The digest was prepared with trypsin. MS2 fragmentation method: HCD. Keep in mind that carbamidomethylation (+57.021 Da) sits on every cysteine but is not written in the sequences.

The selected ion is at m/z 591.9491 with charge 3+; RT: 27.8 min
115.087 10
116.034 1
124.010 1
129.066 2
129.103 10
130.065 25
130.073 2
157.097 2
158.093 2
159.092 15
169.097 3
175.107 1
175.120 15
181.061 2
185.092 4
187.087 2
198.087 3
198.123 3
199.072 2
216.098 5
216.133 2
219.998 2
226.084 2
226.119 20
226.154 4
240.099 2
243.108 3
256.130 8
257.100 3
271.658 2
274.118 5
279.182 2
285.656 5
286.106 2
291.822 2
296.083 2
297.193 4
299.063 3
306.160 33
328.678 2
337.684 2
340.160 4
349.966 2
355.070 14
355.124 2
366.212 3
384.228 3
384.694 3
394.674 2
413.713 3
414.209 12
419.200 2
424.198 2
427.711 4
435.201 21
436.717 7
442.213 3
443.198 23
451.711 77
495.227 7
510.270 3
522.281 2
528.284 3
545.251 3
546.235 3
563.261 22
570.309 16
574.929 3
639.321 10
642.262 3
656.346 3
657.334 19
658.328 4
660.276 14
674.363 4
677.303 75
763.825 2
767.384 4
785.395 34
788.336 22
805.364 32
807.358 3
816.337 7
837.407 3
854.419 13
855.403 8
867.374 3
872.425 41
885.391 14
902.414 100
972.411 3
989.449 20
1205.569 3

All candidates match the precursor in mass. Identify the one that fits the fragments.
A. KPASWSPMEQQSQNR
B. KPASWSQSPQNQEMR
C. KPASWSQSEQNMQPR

Answer: B

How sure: 0.99
Marked peaks: int SP-CO 157.097 | y1-NH3 158.093 | imm(W) 159.092 | int PA 169.097 | y1 175.120 | int SP 185.092 | int SQ-H2O 198.087 | int PQ-CO 198.123 | int SQ 216.098 | int PQ 226.119 | b2 226.154 | int QN 243.108 | int PAS 256.130 | int SW 274.118 | b3-H2O 279.182 | b5^2 285.656 | b3 297.193 | y2 306.160 | int PQN 340.160 | b4-H2O 366.212 | b4 384.228 | b7-NH3^2 384.694 | y6-NH3^2 394.674 | b8-H2O^2 427.711 | y3 435.201 | b8^2 436.717 | y7-NH3^2 443.198 | y7^2 451.711 | y8^2 495.227 | y4-H2O 545.251 | y4-NH3 546.235 | y4 563.261 | b5 570.309 | b6-H2O 639.321 | b6 657.334 | y5-NH3 660.276 | y5 677.303 | b7-H2O 767.384 | b7 785.395 | y6-NH3 788.336 | y6 805.364 | b8-H2O 854.419 | b8-NH3 855.403 | b8 872.425 | y7-NH3 885.391 | y7 902.414 | y8-NH3 972.411 | y8 989.449